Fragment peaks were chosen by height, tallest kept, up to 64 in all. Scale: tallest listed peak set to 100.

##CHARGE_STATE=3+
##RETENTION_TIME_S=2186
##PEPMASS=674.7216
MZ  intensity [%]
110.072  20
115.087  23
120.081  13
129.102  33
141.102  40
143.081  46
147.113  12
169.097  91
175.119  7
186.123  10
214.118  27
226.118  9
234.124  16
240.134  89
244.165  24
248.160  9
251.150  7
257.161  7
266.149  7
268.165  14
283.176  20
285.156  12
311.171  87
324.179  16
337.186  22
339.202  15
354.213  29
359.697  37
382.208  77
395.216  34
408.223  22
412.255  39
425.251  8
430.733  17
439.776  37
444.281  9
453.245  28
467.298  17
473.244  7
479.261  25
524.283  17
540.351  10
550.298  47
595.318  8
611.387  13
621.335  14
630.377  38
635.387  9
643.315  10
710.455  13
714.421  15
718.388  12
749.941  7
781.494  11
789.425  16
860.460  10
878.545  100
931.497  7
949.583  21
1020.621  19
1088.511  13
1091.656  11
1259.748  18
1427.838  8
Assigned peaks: 147.113: y1, 244.165: y2, 412.255: y4, 540.351: y5, 611.387: y6, 710.455: y7, 781.494: y8, 878.545: y9, 439.776: y9++, 949.583: y10, 1020.621: y11, 1091.656: y12, 1259.748: y14, 630.377: y14++, 1427.838: y16, 714.421: y16++, 749.941: y17++, 143.081: b2, 214.118: b3, 311.171: b4, 382.208: b5, 453.245: b6, 524.283: b7, 595.318: b8, 860.460: b11, 931.497: b12, 129.102: y1-H2O, 115.087: a2, 186.123: a3, 283.176: a4, 354.213: a5, 425.251: a6, 141.102: int(AP-CO), 169.097: int(AP), 240.134: int(AAP), 266.149: int(PAP), 268.165: int(PAV), 285.156: int(AAAA), 337.186: int(APAP), 339.202: int(APAV), 408.223: int(PAPAA), 467.298: int(PAVAK), 479.261: int(PAAAAP)
Possible sequences:
#1 AAAPAAAAPAPAAAAPAVAKPAPK - 0.99
Mass error: +0.4 ppm
Share of listed intensity explained: 78%
Cleavages seen: 20 of 23
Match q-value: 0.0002
Neutral mass: 2021.143 Da

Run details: Sample origin: Drosophila melanogaster. The sample was digested using trypsin. Spectra from Q Exactive, fragmentation method HCD.